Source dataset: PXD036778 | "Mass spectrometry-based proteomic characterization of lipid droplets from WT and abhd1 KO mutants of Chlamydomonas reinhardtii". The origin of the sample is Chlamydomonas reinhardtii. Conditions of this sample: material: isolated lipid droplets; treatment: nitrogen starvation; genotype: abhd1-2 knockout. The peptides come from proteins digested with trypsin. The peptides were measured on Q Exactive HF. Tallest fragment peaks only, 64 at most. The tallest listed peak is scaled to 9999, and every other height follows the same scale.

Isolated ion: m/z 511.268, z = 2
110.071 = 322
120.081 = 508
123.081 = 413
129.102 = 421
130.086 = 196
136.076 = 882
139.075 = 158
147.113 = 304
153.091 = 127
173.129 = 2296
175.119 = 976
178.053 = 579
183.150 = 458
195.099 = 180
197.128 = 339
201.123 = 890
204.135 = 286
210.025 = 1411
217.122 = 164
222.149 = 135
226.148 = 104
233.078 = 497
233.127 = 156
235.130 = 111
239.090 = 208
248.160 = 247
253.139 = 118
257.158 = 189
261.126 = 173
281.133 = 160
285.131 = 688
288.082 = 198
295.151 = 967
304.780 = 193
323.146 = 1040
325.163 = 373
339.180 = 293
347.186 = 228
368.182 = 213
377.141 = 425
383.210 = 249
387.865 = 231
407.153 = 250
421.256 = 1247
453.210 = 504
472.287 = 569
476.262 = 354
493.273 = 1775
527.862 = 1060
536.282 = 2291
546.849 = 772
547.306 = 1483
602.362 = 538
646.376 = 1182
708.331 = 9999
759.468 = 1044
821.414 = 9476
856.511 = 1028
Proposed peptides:
- SLIGDDFVR (prob. 95%)
Modified residues: none
Calculated mass: 1020.5240 Da
Matched intensity: 54%
Bonds covered: 5 of 8
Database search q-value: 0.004
Source protein: ABC transporter domain-containing protein (CHLRE_16g693203v5, A0A2K3CSF0)
Position in protein: 1405-1413
Organism: Chlamydomonas reinhardtii
Neutral mass: 1020.521 Da
Order taken from the database: S1-L2, G4-D5, F7-V8
Fragment annotation:
110.071 = 322 n/a
120.081 = 508 imm(F)
123.081 = 413 n/a
129.102 = 421 n/a
130.086 = 196 n/a
136.076 = 882 n/a
139.075 = 158 n/a
147.113 = 304 n/a
153.091 = 127 n/a
173.129 = 2296 a2
175.119 = 976 y1
178.053 = 579 n/a
183.150 = 458 n/a
195.099 = 180 n/a
197.128 = 339 n/a
201.123 = 890 b2
204.135 = 286 n/a
210.025 = 1411 n/a
217.122 = 164 n/a
222.149 = 135 n/a
226.148 = 104 n/a
233.078 = 497 n/a
233.127 = 156 n/a
235.130 = 111 n/a
239.090 = 208 n/a
248.160 = 247 n/a
253.139 = 118 n/a
257.158 = 189 y2-NH3
261.126 = 173 n/a
281.133 = 160 n/a
285.131 = 688 n/a
288.082 = 198 int. GDD
295.151 = 967 n/a
304.780 = 193 n/a
323.146 = 1040 n/a
325.163 = 373 n/a
339.180 = 293 n/a
347.186 = 228 n/a
368.182 = 213 n/a
377.141 = 425 n/a
383.210 = 249 n/a
387.865 = 231 n/a
407.153 = 250 n/a
421.256 = 1247 y3
453.210 = 504 n/a
472.287 = 569 n/a
476.262 = 354 n/a
493.273 = 1775 n/a
527.862 = 1060 n/a
536.282 = 2291 y4
546.849 = 772 n/a
547.306 = 1483 n/a
602.362 = 538 n/a
646.376 = 1182 n/a
708.331 = 9999 y6
759.468 = 1044 n/a
821.414 = 9476 y7
856.511 = 1028 n/a